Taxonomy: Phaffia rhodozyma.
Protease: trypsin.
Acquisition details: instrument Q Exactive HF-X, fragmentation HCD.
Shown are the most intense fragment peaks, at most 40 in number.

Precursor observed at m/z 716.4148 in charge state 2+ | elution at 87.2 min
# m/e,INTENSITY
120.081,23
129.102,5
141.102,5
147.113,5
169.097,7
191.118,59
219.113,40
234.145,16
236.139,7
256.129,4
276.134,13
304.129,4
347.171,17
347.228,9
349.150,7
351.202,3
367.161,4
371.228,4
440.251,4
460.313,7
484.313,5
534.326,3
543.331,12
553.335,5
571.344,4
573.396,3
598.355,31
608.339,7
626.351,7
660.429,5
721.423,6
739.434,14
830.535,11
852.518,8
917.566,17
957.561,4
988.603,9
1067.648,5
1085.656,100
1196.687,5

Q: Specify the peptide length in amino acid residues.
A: The peptide has 14 residues.

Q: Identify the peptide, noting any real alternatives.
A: AFQPASLGSLLISK (prob. 99%)

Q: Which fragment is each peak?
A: 1085.656 is y11+; 191.118 is a2+; 219.113 is b2+; 598.355 is y12-H2O++; 120.081 is imm(F); 347.171 is b3+; 917.566 is y9+; 234.145 is y2+; 276.134 is int(FQ); 543.331 is y11++; 830.535 is y8+; 347.228 is y3+; 988.603 is y10+; 169.097 is int(PA); 460.313 is y4+; 1067.648 is y11-H2O+; 129.102 is y1-H2O+; 1196.687 is y12-NH3+; 660.429 is y6+; 147.113 is y1+; 141.102 is int(PA-CO); 256.129 is int(PAS); 371.228 is int(LGSL); 573.396 is y5+; 534.326 is y11-H2O++

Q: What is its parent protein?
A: Saccharopine dehydrogenase (A0A0F7SZ29), residues 618 to 631.

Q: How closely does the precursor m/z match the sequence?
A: The error is +1.2 ppm relative to the theoretical m/z of 716.4139.